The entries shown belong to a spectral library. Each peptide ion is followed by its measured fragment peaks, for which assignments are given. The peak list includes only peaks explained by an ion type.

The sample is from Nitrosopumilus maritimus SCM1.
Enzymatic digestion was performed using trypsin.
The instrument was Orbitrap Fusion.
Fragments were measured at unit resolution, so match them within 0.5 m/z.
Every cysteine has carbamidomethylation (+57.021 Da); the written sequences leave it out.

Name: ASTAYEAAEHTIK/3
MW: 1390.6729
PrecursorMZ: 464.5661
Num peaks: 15
129.13 413 y1-H2O+
131.15 537 a2+
136.14 999 imm. Y
147.15 382 y1+
159.17 724 b2+
242.18 413 y2-H2O+ or b3-H2O+
361.29 255 y3+
498.36 253 y4+
531.36 562 y9++
698.42 394 y6+
769.47 816 y7+
770.43 374 y7+ isotope
898.50 581 y8+
899.50 350 y8+ isotope
1061.58 234 y9+
Match confidence: 98%